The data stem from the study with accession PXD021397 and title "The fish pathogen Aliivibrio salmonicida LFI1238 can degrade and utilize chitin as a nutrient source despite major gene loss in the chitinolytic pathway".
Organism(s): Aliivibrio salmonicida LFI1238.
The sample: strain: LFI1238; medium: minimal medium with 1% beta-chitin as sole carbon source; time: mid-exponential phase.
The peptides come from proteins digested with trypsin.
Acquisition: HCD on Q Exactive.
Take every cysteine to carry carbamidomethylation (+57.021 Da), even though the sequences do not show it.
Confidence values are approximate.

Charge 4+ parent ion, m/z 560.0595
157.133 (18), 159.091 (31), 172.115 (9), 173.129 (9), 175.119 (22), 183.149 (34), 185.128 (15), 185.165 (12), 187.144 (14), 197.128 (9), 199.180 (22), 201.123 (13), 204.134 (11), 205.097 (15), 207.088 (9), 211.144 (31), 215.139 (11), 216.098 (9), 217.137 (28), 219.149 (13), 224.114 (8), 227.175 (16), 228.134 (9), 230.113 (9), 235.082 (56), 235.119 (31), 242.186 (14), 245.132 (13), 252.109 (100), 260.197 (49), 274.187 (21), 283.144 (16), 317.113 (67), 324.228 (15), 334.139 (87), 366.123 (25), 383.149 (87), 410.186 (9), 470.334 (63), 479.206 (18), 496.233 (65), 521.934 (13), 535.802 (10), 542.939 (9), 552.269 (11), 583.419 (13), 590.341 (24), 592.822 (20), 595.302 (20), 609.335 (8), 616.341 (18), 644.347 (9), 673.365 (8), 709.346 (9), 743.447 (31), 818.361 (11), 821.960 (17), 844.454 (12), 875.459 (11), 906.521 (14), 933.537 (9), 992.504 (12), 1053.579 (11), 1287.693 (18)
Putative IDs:
1) NHMLVGGIKPHFYCLPILK - confident
Chemical formula: C105H165N27O23S2; Precursor mass error: +3.4 ppm; Share of listed intensity explained: 61%; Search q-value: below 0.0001; Protein: Dihydroorotase (pyrC, B6ER91); Protein's organism: Aliivibrio salmonicida; Measured neutral mass: 2236.209 Da; Order not fixed by the main ion series: N1-H2, I8-K9, P10-H11, F12-Y13, L18-K19
Fragment assignments: 260.197 [y2], 187.144 [y3²⁺], 470.334 [y4], 583.419 [y5], 743.447 [y6], 1053.579 [y8], 1287.693 [y10], 644.347 [y10²⁺], 821.960 [y14²⁺], 252.109 [b2], 383.149 [b3], 496.233 [b4], 595.302 [b5], 709.346 [b7], 592.822 [b11²⁺], 552.269 [b14³⁺], 242.186 [y2-H2O], 235.082 [b2-NH3], 366.123 [b3-NH3], 479.206 [b4-NH3], 224.114 [a2], 183.149 [int(LP-CO)], 199.180 [int(IL-CO)], 211.144 [int(LP)], 217.137 [int(ML-CO)], 227.175 [int(IL)], 228.134 [int(GGI)], 235.119 [int(PH)], 245.132 [int(ML)], 324.228 [int(LPI)], 818.361 [int(PHFYCL)]